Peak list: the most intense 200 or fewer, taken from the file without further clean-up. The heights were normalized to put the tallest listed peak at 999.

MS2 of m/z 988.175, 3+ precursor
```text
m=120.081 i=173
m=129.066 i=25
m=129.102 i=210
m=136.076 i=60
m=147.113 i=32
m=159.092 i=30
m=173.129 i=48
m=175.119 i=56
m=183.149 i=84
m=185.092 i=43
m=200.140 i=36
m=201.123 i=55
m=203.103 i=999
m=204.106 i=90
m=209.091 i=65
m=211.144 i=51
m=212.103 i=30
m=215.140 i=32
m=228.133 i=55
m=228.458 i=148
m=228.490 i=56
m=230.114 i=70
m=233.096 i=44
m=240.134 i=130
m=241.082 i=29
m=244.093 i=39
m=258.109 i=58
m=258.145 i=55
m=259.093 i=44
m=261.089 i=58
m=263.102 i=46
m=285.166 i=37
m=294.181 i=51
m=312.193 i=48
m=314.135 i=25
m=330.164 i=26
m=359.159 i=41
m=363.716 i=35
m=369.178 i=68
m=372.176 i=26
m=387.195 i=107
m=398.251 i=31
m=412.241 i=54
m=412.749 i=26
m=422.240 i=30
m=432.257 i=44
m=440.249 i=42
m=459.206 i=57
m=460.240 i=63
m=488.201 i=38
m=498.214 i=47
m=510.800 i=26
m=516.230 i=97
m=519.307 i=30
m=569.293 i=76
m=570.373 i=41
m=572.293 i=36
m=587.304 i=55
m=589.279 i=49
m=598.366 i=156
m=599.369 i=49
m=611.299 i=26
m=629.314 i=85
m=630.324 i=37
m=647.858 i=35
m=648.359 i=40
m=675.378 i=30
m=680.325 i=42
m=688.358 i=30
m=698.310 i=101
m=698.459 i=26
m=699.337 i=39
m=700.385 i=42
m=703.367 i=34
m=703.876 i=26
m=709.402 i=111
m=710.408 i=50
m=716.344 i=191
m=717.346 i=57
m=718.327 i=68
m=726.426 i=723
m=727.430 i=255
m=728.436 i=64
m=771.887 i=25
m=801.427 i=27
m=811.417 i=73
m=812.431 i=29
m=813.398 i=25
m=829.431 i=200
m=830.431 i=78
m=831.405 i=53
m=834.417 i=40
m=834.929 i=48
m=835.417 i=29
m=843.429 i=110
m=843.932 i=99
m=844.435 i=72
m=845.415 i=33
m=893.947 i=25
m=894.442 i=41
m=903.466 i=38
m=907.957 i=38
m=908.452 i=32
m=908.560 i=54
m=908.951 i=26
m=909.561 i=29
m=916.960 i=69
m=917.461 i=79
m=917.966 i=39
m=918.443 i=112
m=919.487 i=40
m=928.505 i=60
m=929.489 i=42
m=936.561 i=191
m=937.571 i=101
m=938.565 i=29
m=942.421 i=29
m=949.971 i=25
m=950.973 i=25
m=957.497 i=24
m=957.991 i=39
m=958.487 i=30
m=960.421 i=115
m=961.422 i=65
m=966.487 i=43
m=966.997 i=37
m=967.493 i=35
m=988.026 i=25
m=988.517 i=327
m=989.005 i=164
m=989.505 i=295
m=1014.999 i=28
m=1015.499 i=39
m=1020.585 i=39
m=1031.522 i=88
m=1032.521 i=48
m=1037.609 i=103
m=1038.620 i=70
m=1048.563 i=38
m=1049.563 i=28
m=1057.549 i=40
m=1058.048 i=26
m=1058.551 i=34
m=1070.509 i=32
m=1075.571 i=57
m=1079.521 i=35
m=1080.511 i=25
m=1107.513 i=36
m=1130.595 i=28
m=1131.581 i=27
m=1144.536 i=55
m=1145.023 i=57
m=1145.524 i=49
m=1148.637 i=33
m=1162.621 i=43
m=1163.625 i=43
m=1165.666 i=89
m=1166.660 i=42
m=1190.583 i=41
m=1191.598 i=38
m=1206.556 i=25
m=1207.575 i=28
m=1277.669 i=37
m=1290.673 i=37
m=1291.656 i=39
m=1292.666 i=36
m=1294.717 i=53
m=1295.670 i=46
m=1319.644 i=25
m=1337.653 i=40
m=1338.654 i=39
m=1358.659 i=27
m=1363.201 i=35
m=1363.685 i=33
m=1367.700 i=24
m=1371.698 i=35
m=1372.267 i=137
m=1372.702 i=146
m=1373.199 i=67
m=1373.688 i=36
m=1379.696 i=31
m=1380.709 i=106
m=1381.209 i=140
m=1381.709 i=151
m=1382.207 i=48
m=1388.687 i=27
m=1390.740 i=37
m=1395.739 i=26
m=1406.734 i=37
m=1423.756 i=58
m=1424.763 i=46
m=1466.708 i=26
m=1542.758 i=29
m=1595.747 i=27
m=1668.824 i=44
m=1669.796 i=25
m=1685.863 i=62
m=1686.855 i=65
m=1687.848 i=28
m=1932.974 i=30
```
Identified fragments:
203.103 y2
726.426 b6
727.430 b6 iso1
936.561 b8
120.081 F immonium
598.366 b5
1381.709 b23(2+) iso2
1381.209 b23(2+) iso1
240.134 internal-EK-18
918.443 y8
709.402 b6-17
843.429 b14(2+)
1380.709 b23(2+)
1037.609 b9
937.571 b8 iso1
843.932 b14(2+) iso1
516.230 internal-EEKE
204.106 y2 iso1
1165.666 b10
1031.522 y9
183.149 internal-PL-28
917.461 b15(2+) iso1
569.293 internal-PLTQE
844.435 b14(2+) iso2
230.114 internal-TQ
1038.620 b9 iso1
916.960 b15(2+)
718.327 y6
1686.855 b14 iso1
728.436 b6 iso2
460.240 y4
1685.863 b14
1423.756 b12
258.109 internal-QE
459.206 internal-SLEE
258.145 internal-EK
201.123 internal-LS
908.560 a8
412.241 b7(2+)
831.405 y7
1294.717 b11
211.144 internal-PL
294.181 internal-PLT-18
710.408 b6-17 iso1
589.279 y5
599.369 b5 iso1
173.129 internal-LS-28
1032.521 y9 iso1
1382.207 b23(2+) iso3
312.193 internal-PLT
1424.763 b12 iso1
263.102 internal-FD
259.093 internal-EE
1668.824 y14
966.487 b16(2+)
185.092 y2-18
1166.660 b10 iso1
440.249 internal-QPLT
570.373 a5
359.159 internal-TQE
648.359 b11(2+) iso1
834.417 b14-18(2+)
1057.549 b18-18(2+)
957.991 b16-17(2+)
917.966 b15(2+) iso2
1020.585 b9-17
907.957 b15-18(2+)
488.201 internal-TQEE
1406.734 b12-17
285.166 b2
966.997 b16(2+) iso1
1277.669 y11
967.493 b16(2+) iso2
647.858 b11(2+)
363.716 b6(2+)
1371.698 b23-18(2+)
703.367 b12-18(2+)
1058.551 b18-18(2+) iso2
1148.637 b10-17
1070.509 y18(2+)
908.452 b15-18(2+) iso1
215.140 internal-LT
398.251 b3
212.103 internal-TQ-18
958.487 b16-17(2+) iso1
519.307 b9(2+)
241.082 internal-EE-18
909.561 a8 iso1
1687.848 b14 iso2
1130.595 y10
908.951 b15-18(2+) iso2
330.164 internal-SLE
372.176 internal-LEE
1058.048 b18-18(2+) iso1
510.800 b9-17(2+)
314.135 y3-18
813.398 y7-18
957.497 b16-18(2+)
Proposed sequence: QRLSIQPLTQEEFDFVLSLEEKEPS
Confidence in the match: 0.99
Mods: none
Elemental formula: C132H208N32O45
Theoretical neutral mass: 2961.4971 Da
Protein match: Thymocyte nuclear protein 1 (THYN1, Q9P016)
Protein positions: 201-225
Stretches of unproven order: Q1-R2, S4-I5, F13-D14, K22-E23, P24-S25

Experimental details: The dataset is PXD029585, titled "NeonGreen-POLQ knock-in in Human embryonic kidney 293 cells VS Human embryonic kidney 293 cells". The sample comes from Homo sapiens. The proteins underwent trypsin digestion. Note that the data were acquired on Orbitrap Exploris 480 with HCD fragmentation.